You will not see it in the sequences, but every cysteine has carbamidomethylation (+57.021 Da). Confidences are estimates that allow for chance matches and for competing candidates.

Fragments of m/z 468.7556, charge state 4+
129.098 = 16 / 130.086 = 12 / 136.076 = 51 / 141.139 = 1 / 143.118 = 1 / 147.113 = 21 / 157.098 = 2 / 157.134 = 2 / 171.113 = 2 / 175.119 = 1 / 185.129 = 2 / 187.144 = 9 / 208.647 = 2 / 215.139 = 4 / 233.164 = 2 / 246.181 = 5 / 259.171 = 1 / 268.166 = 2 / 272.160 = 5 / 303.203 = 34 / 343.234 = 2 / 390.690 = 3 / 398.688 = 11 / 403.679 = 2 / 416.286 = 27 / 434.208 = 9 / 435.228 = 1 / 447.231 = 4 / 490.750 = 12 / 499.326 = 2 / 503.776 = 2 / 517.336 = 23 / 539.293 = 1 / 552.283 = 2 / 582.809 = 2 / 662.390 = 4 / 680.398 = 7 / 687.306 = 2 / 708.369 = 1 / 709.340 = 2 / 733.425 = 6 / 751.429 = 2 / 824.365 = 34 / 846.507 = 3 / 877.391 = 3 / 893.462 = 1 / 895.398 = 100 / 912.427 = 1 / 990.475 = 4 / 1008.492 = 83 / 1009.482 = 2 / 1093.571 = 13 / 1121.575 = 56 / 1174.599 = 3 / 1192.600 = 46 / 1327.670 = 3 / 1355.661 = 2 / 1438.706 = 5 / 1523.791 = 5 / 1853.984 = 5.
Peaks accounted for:
| m/z | ion |
|---|---|
| 147.113 | y1 +K |
| 246.181 | y2 +V |
| 303.203 | y3 +G |
| 416.286 | y4 +L |
| 208.647 | y4^2 |
| 517.336 | y5 +T |
| 259.171 | y5^2 |
| 680.398 | y6 +Y |
| 751.429 | y7 +A |
| 687.306 | b6 |
| 824.365 | b7 +H |
| 895.398 | b8 +A |
| 1008.492 | b9 +L |
| 1121.575 | b10 +L |
| 1192.600 | b11 +A |
| 1355.661 | b12 +Y |
| 130.086 | y1-NH3 |
| 499.326 | y5-H2O |
| 662.390 | y6-H2O |
| 733.425 | y7-H2O |
| 846.507 | y8-H2O |
| 403.679 | b7-H2O^2 |
| 877.391 | b8-H2O |
| 990.475 | b9-H2O |
| 552.283 | b10-H2O^2 |
| 1174.599 | b11-H2O |
| 1438.706 | b13-H2O |
| 1093.571 | a10 |
| 1327.670 | a12 |
| 143.118 | internal LG-CO |
| 157.098 | internal GV |
| 157.134 | internal AL-CO |
| 171.113 | internal LG |
| 185.129 | internal AL |
| 187.144 | internal TL-CO |
| 215.139 | internal TL |
| 272.160 | internal TLG |
| 136.076 | imm(Y) |
Leading candidate: DGQTREHALLAYTLGVK
Assignment confidence: 0.99
Modified residues: none
Formula: C82H134N24O26
Precursor error: +1.7 ppm
Explained intensity: 87%
Protein's organism: Sordaria macrospora
Precursor neutral mass: 1870.993 Da
Stretches of unproven order: D1-E6

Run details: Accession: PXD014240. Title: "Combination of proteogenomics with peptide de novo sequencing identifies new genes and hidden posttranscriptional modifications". The sample material stems from Sordaria macrospora. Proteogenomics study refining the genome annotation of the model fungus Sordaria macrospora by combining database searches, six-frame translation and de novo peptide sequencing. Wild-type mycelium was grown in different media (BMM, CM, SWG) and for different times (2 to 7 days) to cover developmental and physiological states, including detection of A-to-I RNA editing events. Sample conditions: strain: R19027 (wild type); genotype: wild type; genome: PRJNA391581; material: mycelium; time: 7 days; medium: BMM liquid medium; method: trypsin digestion, pH 8. The peptides come from proteins digested with trypsin.